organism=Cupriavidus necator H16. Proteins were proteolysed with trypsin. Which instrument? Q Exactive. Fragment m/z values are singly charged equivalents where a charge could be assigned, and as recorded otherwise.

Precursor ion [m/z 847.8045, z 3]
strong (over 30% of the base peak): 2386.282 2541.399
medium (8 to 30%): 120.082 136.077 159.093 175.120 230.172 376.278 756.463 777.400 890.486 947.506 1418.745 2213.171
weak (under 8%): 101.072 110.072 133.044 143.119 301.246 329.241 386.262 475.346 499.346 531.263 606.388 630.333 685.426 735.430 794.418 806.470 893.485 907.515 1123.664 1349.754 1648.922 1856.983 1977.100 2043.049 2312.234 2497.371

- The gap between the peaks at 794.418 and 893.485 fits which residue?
  The interval measures 99.067 and matches valine (V), residue mass 99.068.

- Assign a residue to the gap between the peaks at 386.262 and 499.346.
  The match is leucine or isoleucine (L/I): gap 113.084, residue mass 113.084.

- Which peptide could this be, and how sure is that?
  (tmt)-VGIWAPNRPEWLVTQFATAR
ID confidence: 0.99

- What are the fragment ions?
  101.072 [Imm-Q], 120.082 [Imm-F], 159.093 [Imm-W], 175.120 [y1], 230.172 [intact tag], 301.246 [a1], 329.241 [b1], 386.262 [b2], 499.346 [b3], 685.426 [b4], 756.463 [b5], 777.400 [y7-17], 794.418 [y7], 893.485 [y8], 1123.664 [b8], 1349.754 [b10], 1418.745 [y12], 1648.922 [b12], 1856.983 [y16], 1977.100 [b15], 2043.049 [y17], 2213.171 [y19], 2541.399 [precursor]

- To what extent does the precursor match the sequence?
  From the calculated m/z, 847.8024, an error of +2.4 ppm follows.

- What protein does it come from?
  AMP-binding protein (H16_A3514, Q0K5Z8), residues 78 to 97.

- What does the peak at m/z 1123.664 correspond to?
  The annotation at m/z 1123.664 is b8, which stands for the first 8 residues (VGIWAPNR), charge 1+.

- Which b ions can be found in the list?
  b1, b2, b3, b4, b5, b8, b10, b12 and b15.